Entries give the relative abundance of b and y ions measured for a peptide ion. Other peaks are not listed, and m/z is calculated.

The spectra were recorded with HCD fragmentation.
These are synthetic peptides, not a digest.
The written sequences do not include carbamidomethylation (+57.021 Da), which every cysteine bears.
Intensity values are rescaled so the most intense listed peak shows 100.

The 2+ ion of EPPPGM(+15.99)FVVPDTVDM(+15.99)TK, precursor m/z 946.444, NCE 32
147.113   7.7 [y1]
227.103   15.4 [b2]
248.160   12.8 [y2]
324.155   10.3 [b3]
395.196   23.1 [y3]
510.223   23.1 [y4]
609.291   5.1 [y5]
710.339   20.5 [y6]
784.870   5.1 [y14²⁺]
825.366   6.4 [y7]
833.397   93.6 [y15²⁺]
871.402   2.6 [b8]
881.923   11.5 [y16²⁺]
922.419   100.0 [y8]
970.470   5.1 [b9]
1021.487   33.3 [y9]
1120.555   15.4 [y10]
1267.624   12.8 [y11]
1414.659   1.3 [y12]
1471.681   2.6 [y13]
1568.734   9.0 [y14]
1665.786   6.4 [y15]

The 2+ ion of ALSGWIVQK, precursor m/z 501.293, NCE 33
147.113   38.0 [y1]
185.128   49.0 [b2]
244.166   2.0 [y4²⁺]
272.160   5.0 [b3]
275.171   31.0 [y2]
329.182   2.0 [b4]
337.205   2.0 [y5²⁺]
374.240   51.0 [y3]
487.324   25.0 [y4]
673.403   14.0 [y5]
730.425   27.0 [y6]
817.457   100.0 [y7]
930.541   2.0 [y8]

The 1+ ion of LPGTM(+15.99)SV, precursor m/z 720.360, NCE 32
205.118   3.0 [y2]
211.144   13.0 [b2]
268.166   5.0 [b3]
352.154   14.0 [y3]
369.213   17.0 [b4]
453.201   6.0 [y4]
510.223   3.0 [y5]
516.249   15.0 [b5]
603.281   4.0 [b6]
607.276   100.0 [y6]

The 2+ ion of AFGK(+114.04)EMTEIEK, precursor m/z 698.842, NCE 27
147.113   19.0 [y1]
219.113   19.0 [b2]
276.155   20.0 [y2]
389.239   13.0 [y3]
518.272   32.0 [b4]
561.268   34.0 [b9²⁺]
589.790   100.0 [y9²⁺]
619.330   24.0 [y5]
647.315   9.0 [b5]
663.324   43.0 [y10²⁺]
750.370   37.0 [y6]
778.355   8.0 [b6]
879.413   86.0 [y7]
1008.445   12.0 [b8]
1121.530   28.0 [b9]
1178.572   63.0 [y9]
1250.572   9.0 [b10]

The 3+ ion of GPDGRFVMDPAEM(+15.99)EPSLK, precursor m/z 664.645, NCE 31
147.113   16.0 [y1]
155.081   11.0 [b2]
260.197   7.0 [y2]
270.108   8.0 [b3]
347.229   3.0 [y3]
365.188   6.0 [b7²⁺]
425.205   2.0 [y7²⁺]
430.708   4.0 [b8²⁺]
444.282   51.0 [y4]
483.231   7.0 [b5]
488.221   18.0 [b9²⁺]
509.250   89.0 [y9²⁺]
536.748   5.0 [b10²⁺]
566.763   2.0 [y10²⁺]
572.266   8.0 [b11²⁺]
573.324   11.0 [y5]
630.299   7.0 [b6]
636.788   4.0 [b12²⁺]
720.360   29.0 [y6]
729.368   28.0 [b7]
823.353   1.0 [b15²⁺]
833.402   5.0 [y14²⁺]
849.402   37.0 [y7]
860.408   27.0 [b8]
861.913   4.0 [y15²⁺]
919.427   9.0 [y16²⁺]
920.439   32.0 [y8]
975.435   100.0 [b9]
1017.492   37.0 [y9]
1132.519   8.0 [y10]
1143.525   7.0 [b11]

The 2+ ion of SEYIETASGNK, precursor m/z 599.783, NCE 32
147.113   4.0 [y1]
217.082   85.0 [b2]
261.156   7.0 [y2]
318.177   11.0 [y3]
380.145   49.0 [b3]
405.209   21.0 [y4]
476.246   17.0 [y5]
491.746   2.0 [y9²⁺]
493.229   3.0 [b4]
577.294   44.0 [y6]
706.337   100.0 [y7]
819.421   58.0 [y8]
982.484   56.0 [y9]

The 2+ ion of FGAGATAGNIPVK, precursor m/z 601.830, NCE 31
147.113   16.0 [y1]
205.097   80.0 [b2]
246.181   5.0 [y2]
276.134   22.0 [b3]
333.156   14.0 [b4]
343.234   100.0 [y3]
400.237   4.0 [y8²⁺]
404.193   11.0 [b5]
456.318   9.0 [y4]
499.785   1.0 [y11²⁺]
505.241   3.0 [b6]
570.361   4.0 [y5]
576.278   2.0 [b7]
627.382   46.0 [y6]
698.420   51.0 [y7]
747.342   3.0 [b9]
799.467   81.0 [y8]
860.426   6.0 [b10]
870.504   21.0 [y9]
927.526   48.0 [y10]
998.563   16.0 [y11]
1055.584   16.0 [y12]